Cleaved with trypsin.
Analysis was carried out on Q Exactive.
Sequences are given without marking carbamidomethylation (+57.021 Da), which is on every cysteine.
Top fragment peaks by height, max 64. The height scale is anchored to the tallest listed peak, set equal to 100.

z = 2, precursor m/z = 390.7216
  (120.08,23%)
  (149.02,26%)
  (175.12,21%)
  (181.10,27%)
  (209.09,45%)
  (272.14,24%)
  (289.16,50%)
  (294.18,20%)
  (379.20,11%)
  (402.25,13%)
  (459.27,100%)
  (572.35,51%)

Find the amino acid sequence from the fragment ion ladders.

Converting the precursor at m/z 390.7216 (2+) to neutral mass gives 779.429 Da.

y ladder as read from the C-terminus, with water plus a proton (19.018) as the base:
y1 175.12: +156.10 = R
y2 289.16: +114.04 = N
y3 402.25: +113.09 = L/I
y4 459.27: +57.02 = G
y5 572.35: +113.08 = L/I
From: last y ion; to: whole peptide (MH+); difference: 208.09 = tentatively A + H, order unknown

b series, N-terminal end first, starting from the mass of a proton (1.007):
b2 209.09: +208.08 = tentatively A + H, order unknown
b4 379.20: +170.11 = tentatively A + V, or G + L/I, order unknown
Subtracting water and the last b ion from MH+: 383.23 = an unresolved gap

Together the steps give <gap 208.08>LGLNR, with each open stretch written as its mass. Each L may be isoleucine.

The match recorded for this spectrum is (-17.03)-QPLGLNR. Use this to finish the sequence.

208.08 = (-17.03)-QP (calculated 208.085)
Total: 779.429 Da calculated, 779.429 Da from the precursor.

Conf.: near certain, 99%
Ions assigned: 459.27 (y4); 572.35 (y5); 289.16 (y2); 209.09 (b2); 181.10 (a2); 272.14 (y2-NH3); 175.12 (y1); 294.18 (a3); 402.25 (y3); 379.20 (b4)